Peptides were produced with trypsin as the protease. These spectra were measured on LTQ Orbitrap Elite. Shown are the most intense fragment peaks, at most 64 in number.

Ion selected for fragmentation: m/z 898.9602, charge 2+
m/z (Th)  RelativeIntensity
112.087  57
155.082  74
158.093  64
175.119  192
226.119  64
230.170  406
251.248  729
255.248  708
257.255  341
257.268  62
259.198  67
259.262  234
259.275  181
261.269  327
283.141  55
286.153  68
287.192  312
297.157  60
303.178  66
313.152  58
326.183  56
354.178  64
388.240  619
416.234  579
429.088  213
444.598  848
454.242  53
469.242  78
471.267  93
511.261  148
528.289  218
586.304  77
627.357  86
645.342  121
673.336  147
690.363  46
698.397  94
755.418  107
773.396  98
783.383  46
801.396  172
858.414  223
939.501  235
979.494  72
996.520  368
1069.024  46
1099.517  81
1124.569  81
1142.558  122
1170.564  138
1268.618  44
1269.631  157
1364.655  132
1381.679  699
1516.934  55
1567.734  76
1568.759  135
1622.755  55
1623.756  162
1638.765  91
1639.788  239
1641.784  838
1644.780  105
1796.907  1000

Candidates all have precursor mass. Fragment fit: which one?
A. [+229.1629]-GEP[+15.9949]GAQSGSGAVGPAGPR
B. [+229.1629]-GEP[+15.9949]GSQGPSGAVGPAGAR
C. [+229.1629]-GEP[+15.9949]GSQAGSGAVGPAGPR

Option: B; peptide: [+229.1629]-GEP[+15.9949]GSQGPSGAVGPAGAR.

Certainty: probable
Peak annotations:
- y(1), 175.119
- y(3), 303.178
- y(5), 471.267
- y(6), 528.289
- y(7), 627.357
- y(8), 698.397
- y(9), 755.418
- y(11), 939.501
- y(12), 996.520
- y(13), 1124.569
- y(15), 1268.618
- y(16), 1381.679
- b(1), 287.192
- b(2), 416.234
- b(4), 586.304
- b(5), 673.336
- b(6), 801.396
- b(7), 858.414
- b(10), 1099.517
- b(11), 1170.564
- b(12), 1269.631
- y(1)-NH3, 158.093
- y(3)-NH3, 286.153
- y(5)-NH3, 454.242
- y(12)-NH3, 979.494
- y(16)-NH3, 1364.655
- b(6)-H2O, 783.383
- a(1), 259.198
- a(2), 388.240
- a(5), 645.342
- a(6), 773.396
- a(11), 1142.558
- parent, 1796.907
- int. GP, 155.082
- int. GPA, 226.119
- int. QGP, 283.141
- int. PAGA, 297.157
- int. PSGA, 313.152
- int. PSGAVG, 469.242
- Imm-R-NH3, 112.087
- tag ion, 230.170